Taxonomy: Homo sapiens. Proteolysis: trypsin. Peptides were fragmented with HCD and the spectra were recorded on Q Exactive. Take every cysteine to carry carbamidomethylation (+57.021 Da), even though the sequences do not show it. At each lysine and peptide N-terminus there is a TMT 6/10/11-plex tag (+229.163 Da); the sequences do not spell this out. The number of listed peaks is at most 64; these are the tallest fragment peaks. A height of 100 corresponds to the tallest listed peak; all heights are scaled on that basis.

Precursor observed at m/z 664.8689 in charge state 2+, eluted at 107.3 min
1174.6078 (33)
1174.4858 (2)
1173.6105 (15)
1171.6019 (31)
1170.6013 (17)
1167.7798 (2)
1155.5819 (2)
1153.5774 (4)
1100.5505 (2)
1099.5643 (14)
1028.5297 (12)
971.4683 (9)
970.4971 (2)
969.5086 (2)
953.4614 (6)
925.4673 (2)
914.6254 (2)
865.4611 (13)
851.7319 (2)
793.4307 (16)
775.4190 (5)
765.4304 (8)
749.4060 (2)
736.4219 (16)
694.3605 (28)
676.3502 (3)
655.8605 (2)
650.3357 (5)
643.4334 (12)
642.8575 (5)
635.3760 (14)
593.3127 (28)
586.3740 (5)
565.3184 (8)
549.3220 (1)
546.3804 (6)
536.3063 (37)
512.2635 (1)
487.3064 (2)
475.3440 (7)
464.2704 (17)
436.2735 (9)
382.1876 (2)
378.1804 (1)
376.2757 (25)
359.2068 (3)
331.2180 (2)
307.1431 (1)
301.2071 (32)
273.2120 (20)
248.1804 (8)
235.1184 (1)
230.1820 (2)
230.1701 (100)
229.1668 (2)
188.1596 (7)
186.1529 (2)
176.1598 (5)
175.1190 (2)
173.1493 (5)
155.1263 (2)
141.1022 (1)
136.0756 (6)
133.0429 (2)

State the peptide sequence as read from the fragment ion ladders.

Neutral mass 1327.723 Da (precursor m/z 664.8689, 2+).

Start at 19.018 (water plus a proton) and follow the y series from the C-terminus:
y1 376.2757: +357.2579 = K(+229.16)
y2 536.3063: +160.0306 = C(+57.02)
y3 635.3760: +99.0697 = V
y4 736.4219: +101.0459 = T
y5 865.4611: +129.0392 = E
y6 1028.5297: +163.0686 = Y
Step from the final y ion to the whole peptide (MH+): 300.20 = A with the terminal +229.16

b-ion series, N-terminus onward, starting at 1.007 (a proton):
b1 301.2071: +300.1998 = A with the terminal +229.16
b2 464.2704: +163.0633 = Y
b3 593.3127: +129.0423 = E
b4 694.3605: +101.0478 = T
b5 793.4307: +99.0702 = V
b6 953.4614: +160.0307 = C(+57.02)
From the final b ion to the full peptide (MH+, water subtracted): 357.26 = K(+229.16)

The peptide that matches is AYETVCK, with a calculated mass of 1327.721 Da.

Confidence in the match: very high
Assignments:
mz,ion
133.04,imm C(cam)
136.08,imm Y
230.17,tag ion
273.21,a1
301.21,b1
376.28,y1
436.27,a2
464.27,b2
536.31,y2
565.32,a3
593.31,b3
635.38,y3
655.86,precursor-H2O++
676.35,b4-H2O
694.36,b4
736.42,y4
765.43,a5
775.42,b5-H2O
793.43,b5
865.46,y5
925.47,a6
953.46,b6
1028.53,y6